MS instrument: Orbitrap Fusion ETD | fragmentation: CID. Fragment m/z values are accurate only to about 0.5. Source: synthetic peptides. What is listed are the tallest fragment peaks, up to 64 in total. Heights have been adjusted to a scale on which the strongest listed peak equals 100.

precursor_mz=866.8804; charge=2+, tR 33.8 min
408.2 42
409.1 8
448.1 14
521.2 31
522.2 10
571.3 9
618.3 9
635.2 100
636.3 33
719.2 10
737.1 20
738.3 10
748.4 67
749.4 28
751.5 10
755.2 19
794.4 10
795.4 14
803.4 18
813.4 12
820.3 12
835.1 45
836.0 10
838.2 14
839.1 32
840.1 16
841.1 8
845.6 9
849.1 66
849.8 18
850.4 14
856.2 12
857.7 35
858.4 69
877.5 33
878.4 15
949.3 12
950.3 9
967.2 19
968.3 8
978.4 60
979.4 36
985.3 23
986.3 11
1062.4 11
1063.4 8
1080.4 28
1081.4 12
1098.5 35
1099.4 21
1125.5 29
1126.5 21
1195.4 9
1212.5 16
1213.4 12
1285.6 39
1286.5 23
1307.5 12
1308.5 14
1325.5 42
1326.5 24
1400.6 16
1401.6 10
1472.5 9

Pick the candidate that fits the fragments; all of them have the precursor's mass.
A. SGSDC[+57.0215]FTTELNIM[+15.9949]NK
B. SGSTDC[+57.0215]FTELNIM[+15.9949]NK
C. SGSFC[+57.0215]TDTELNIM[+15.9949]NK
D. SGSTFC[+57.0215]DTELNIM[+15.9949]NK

Option B. Number of matched b and y ions: 15 for A, 19 for B, 15 for C and 16 for D.

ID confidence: 0.99
Peak labels: y3 (408.2), y4 (521.2), y5 (635.2), y6 (748.4), y7 (877.5), y8 (978.4), y9 (1125.5), y10 (1285.6), y11 (1400.6), y12++ (751.5), b5 (448.1), b7 (755.2), b8 (856.2), b9 (985.3), b10 (1098.5), b11 (1212.5), b12 (1325.5), b13 (1472.5), b8-H2O (838.2), b9-H2O (967.2), b10-H2O (1080.4), b11-NH3 (1195.4), b12-H2O (1307.5), b12-NH3 (1308.5), precursor-H2O++ (857.7), y3 13C (409.1), y4 13C (522.2), y5 13C (636.3), y6 13C (749.4), y7 13C (878.4), b9-H2O 13C (968.3), y8 13C (979.4), b9 13C (986.3), b10-H2O 13C (1081.4), b10 13C (1099.4), y9 13C (1126.5), b11 13C (1213.4), y10 13C (1286.5), b12 13C (1326.5), y11 13C (1401.6)